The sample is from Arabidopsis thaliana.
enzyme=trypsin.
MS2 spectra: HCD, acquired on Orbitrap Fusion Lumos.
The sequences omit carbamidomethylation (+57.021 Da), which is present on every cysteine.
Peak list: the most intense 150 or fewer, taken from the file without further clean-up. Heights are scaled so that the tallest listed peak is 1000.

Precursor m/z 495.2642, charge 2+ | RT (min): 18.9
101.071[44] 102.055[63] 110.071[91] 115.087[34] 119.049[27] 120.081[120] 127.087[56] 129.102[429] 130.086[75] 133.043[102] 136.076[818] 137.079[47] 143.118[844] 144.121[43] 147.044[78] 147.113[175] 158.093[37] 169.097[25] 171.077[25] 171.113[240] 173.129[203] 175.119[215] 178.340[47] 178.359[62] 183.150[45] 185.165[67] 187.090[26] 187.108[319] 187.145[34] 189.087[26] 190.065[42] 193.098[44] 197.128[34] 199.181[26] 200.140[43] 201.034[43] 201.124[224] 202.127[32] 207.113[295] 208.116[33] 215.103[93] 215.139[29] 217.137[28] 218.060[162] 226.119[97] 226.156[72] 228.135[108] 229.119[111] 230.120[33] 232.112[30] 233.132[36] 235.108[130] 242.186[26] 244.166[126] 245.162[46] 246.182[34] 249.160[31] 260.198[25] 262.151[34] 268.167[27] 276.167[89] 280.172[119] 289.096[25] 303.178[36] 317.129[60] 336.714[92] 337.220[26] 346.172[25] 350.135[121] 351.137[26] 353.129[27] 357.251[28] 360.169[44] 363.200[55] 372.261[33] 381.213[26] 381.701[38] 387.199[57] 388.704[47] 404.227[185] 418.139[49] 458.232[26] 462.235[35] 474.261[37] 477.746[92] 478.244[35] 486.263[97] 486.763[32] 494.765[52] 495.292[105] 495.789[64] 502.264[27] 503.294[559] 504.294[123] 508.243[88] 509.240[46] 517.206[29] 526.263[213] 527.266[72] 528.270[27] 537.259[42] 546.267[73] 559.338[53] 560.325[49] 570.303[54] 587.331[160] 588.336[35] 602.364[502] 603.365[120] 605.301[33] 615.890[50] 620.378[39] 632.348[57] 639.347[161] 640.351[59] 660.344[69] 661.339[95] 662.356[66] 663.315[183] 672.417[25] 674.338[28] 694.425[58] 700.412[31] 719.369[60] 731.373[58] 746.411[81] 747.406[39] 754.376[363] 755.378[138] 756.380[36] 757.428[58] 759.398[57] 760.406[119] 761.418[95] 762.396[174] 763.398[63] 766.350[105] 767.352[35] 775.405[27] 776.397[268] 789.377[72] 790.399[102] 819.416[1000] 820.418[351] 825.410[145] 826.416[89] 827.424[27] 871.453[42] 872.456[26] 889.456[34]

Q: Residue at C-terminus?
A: Arginine (R)

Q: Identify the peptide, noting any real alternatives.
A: GIGCVVQTR [99%]

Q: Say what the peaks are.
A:
101.071	imm Q
133.043	imm C(cam)
143.118	a2+
144.121	a2+ M+1
158.093	y1-NH3+
171.113	b2+
175.119	y1+
200.140	a3+
228.135	b3+
276.167	y2+
317.129	int GCV
381.701	y6++
387.199	y3-NH3+
404.227	y3+
486.263	precursor-H2O++
486.763	precursor-H2O++ M+1
503.294	y4+
504.294	y4+ M+1
602.364	y5+
603.365	y5+ M+1
762.396	y6+
763.398	y6+ M+1
819.416	y7+
820.418	y7+ M+1

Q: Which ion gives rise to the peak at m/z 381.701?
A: At m/z 381.701 the ion is y6++, which denotes the last 6 residues (CVVQTR), charge 2+.

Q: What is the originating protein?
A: Protein PLASTID MOVEMENT IMPAIRED 1 (PMI1, Q9C8E6), residues 522 to 530 (shared; other genes: 2).

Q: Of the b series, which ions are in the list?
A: b2 and b3.